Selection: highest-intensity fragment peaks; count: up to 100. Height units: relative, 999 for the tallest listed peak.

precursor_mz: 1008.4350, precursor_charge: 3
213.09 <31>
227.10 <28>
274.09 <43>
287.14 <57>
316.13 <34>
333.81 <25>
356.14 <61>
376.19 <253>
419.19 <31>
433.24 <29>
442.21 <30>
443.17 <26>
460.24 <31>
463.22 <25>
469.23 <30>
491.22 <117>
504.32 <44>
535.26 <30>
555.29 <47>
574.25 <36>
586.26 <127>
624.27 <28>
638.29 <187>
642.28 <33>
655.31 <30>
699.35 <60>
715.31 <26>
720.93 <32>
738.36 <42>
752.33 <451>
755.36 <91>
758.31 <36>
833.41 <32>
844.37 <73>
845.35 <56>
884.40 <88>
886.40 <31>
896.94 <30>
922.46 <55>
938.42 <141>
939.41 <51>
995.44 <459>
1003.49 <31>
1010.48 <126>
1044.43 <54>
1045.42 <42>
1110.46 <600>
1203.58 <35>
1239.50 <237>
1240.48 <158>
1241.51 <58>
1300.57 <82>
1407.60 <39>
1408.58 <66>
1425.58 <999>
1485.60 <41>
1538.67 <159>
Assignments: y_3 376.19, y_4 491.22, y_5 638.29, y_6 752.33, y_7 938.42, y_8 995.44, y_9 1110.46, y_10 1239.50, y_11 1425.58, y_12 1538.67, b_3 287.14, b_6 642.28, b_7 755.36, b_8 884.40, b_9 1044.43, b_6-H2O 624.27, PE internal 227.10, WE internal 316.13, PEE internal 356.14, PEEIEC[Carbamidomethyl] internal 758.31
Plausible peptides:
1. AQSPEEIEC[Carbamidomethyl]PTGWIWEDGWNFDSNR | high, 99%
Modified residues: carbamidomethylation on C9
Elemental formula: C133H183N35O45S
Calculated monoisotopic mass: 3022.2828 Da
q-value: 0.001
From protein: Myoferlin (myofl, A0A8N7T5L8)
Order taken from the database: A1-S3, P4-E6, P10-W13, S23-R25

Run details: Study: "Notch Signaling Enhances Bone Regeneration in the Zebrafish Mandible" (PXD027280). The sample originates from Danio rerio. Recorded for this sample: material: regenerating mandible tissue. Enzyme used for proteolysis: trypsin. Tandem mass spectra were obtained on Q Exactive HF. Peaks come from MaxQuant's processed lists, in which most multiply charged fragments are given as 1+.